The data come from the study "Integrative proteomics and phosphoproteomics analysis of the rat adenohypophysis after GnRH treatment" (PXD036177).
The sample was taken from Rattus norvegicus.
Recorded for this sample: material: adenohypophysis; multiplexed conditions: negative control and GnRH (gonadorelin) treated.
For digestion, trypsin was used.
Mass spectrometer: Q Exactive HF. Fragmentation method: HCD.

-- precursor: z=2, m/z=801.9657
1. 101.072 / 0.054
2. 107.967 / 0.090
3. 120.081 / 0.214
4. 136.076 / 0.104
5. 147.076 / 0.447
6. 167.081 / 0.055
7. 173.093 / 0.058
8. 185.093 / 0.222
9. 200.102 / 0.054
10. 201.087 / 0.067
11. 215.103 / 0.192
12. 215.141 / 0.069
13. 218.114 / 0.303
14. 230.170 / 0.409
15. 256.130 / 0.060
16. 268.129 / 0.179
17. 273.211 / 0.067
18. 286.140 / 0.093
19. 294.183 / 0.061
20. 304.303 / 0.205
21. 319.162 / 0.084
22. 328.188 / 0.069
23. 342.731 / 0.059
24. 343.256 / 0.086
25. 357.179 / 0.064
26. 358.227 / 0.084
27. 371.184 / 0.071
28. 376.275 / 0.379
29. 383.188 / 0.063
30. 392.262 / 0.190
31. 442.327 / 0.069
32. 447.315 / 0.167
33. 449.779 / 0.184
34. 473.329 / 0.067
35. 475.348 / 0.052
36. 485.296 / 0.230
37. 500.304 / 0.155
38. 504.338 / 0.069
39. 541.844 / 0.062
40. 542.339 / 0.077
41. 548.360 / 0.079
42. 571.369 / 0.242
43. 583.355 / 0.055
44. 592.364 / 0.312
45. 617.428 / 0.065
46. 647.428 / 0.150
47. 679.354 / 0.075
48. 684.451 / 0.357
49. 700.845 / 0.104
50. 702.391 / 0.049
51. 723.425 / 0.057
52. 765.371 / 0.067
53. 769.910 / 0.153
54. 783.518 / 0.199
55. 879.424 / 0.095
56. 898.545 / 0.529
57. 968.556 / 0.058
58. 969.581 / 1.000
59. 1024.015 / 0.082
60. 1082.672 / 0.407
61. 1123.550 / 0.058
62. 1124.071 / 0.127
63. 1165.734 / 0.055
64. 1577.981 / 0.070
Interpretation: (+229.16)-IVEIVDAITTTAQ 99%
Molecular formula: C68[13C]4H124N15[15N]O24
Error: +5.6 ppm
Cleavages seen: 11 of 12
Species: Rattus norvegicus
Measured neutral mass: 1601.917 Da
Specificity: one end was not made by the enzyme
Annotation:
1. 101.072 / 0.054 [Imm-Q]
2. 107.967 / 0.090 [?]
3. 120.081 / 0.214 [?]
4. 136.076 / 0.104 [?]
5. 147.076 / 0.447 [y1]
6. 167.081 / 0.055 [?]
7. 173.093 / 0.058 [?]
8. 185.093 / 0.222 [?]
9. 200.102 / 0.054 [y2-H2O]
10. 201.087 / 0.067 [y2-NH3]
11. 215.103 / 0.192 [?]
12. 215.141 / 0.069 [?]
13. 218.114 / 0.303 [y2]
14. 230.170 / 0.409 [whole tag]
15. 256.130 / 0.060 [?]
16. 268.129 / 0.179 [?]
17. 273.211 / 0.067 [?]
18. 286.140 / 0.093 [internal-VDA]
19. 294.183 / 0.061 [?]
20. 304.303 / 0.205 [?]
21. 319.162 / 0.084 [y3]
22. 328.188 / 0.069 [internal-IVD]
23. 342.731 / 0.059 [?]
24. 343.256 / 0.086 [b1]
25. 357.179 / 0.064 [?]
26. 358.227 / 0.084 [?]
27. 371.184 / 0.071 [?]
28. 376.275 / 0.379 [?]
29. 383.188 / 0.063 [?]
30. 392.262 / 0.190 [?]
31. 442.327 / 0.069 [b2]
32. 447.315 / 0.167 [?]
33. 449.779 / 0.184 [?]
34. 473.329 / 0.067 [?]
35. 475.348 / 0.052 [?]
36. 485.296 / 0.230 [?]
37. 500.304 / 0.155 [?]
38. 504.338 / 0.069 [?]
39. 541.844 / 0.062 [?]
40. 542.339 / 0.077 [?]
41. 548.360 / 0.079 [?]
42. 571.369 / 0.242 [b3]
43. 583.355 / 0.055 [?]
44. 592.364 / 0.312 [?]
45. 617.428 / 0.065 [?]
46. 647.428 / 0.150 [?]
47. 679.354 / 0.075 [?]
48. 684.451 / 0.357 [b4]
49. 700.845 / 0.104 [?]
50. 702.391 / 0.049 [?]
51. 723.425 / 0.057 [?]
52. 765.371 / 0.067 [?]
53. 769.910 / 0.153 [?]
54. 783.518 / 0.199 [b5]
55. 879.424 / 0.095 [?]
56. 898.545 / 0.529 [b6]
57. 968.556 / 0.058 [?]
58. 969.581 / 1.000 [b7]
59. 1024.015 / 0.082 [?]
60. 1082.672 / 0.407 [b8]
61. 1123.550 / 0.058 [?]
62. 1124.071 / 0.127 [?]
63. 1165.734 / 0.055 [?]
64. 1577.981 / 0.070 [?]